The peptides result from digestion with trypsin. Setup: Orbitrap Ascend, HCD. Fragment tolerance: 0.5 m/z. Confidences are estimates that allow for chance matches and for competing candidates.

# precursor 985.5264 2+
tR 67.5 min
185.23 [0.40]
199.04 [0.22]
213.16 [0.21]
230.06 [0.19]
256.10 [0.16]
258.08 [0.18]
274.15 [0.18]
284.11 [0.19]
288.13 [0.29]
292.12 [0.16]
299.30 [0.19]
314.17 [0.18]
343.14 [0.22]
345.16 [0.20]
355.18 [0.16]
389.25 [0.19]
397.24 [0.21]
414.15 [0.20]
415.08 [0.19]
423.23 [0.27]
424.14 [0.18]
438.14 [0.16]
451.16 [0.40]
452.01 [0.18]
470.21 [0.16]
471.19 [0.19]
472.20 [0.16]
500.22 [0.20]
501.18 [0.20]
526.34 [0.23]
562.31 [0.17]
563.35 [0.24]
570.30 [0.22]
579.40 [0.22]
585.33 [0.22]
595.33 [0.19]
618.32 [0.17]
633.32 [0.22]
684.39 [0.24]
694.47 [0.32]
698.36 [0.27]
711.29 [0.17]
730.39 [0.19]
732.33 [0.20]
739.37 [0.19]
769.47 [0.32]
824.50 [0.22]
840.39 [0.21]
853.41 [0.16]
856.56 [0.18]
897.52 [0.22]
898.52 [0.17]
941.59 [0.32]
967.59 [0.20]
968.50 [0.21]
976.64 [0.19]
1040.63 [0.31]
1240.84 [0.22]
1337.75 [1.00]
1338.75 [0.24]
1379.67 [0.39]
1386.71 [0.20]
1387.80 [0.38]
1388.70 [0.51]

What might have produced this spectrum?
VLGFSEPTVVTAALNC[Carbamidomethyl]VGK[Label:13C(6)15N(2)] (high, 99%)

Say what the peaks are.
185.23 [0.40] a2
199.04 [0.22] none
213.16 [0.21] b2
230.06 [0.19] none
256.10 [0.16] none
258.08 [0.18] none
274.15 [0.18] none
284.11 [0.19] none
288.13 [0.29] none
292.12 [0.16] none
299.30 [0.19] none
314.17 [0.18] none
343.14 [0.22] none
345.16 [0.20] none
355.18 [0.16] none
389.25 [0.19] a4
397.24 [0.21] none
414.15 [0.20] none
415.08 [0.19] none
423.23 [0.27] none
424.14 [0.18] none
438.14 [0.16] none
451.16 [0.40] none
452.01 [0.18] none
470.21 [0.16] none
471.19 [0.19] y4
472.20 [0.16] none
500.22 [0.20] none
501.18 [0.20] none
526.34 [0.23] none
562.31 [0.17] none
563.35 [0.24] none
570.30 [0.22] y11++
579.40 [0.22] none
585.33 [0.22] y5
595.33 [0.19] none
618.32 [0.17] none
633.32 [0.22] b6
684.39 [0.24] none
694.47 [0.32] none
698.36 [0.27] y6
711.29 [0.17] none
730.39 [0.19] b7
732.33 [0.20] none
739.37 [0.19] none
769.47 [0.32] y7
824.50 [0.22] none
840.39 [0.21] y8
853.41 [0.16] none
856.56 [0.18] none
897.52 [0.22] none
898.52 [0.17] none
941.59 [0.32] y9
967.59 [0.20] none
968.50 [0.21] none
976.64 [0.19] precursor-H2O++
1040.63 [0.31] y10
1240.84 [0.22] y12
1337.75 [1.00] y13
1338.75 [0.24] y13 isotope
1379.67 [0.39] none
1386.71 [0.20] none
1387.80 [0.38] none
1388.70 [0.51] none

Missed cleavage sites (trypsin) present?
No site was missed.

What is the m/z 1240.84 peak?
For m/z 1240.84, the assignment is y12: the last 12 residues (TVVTAALNCVGK), charge 1+.

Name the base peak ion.
The peak at m/z 1337.75 comes from y13, that is, the last 13 residues (PTVVTAALNCVGK), charge 1+.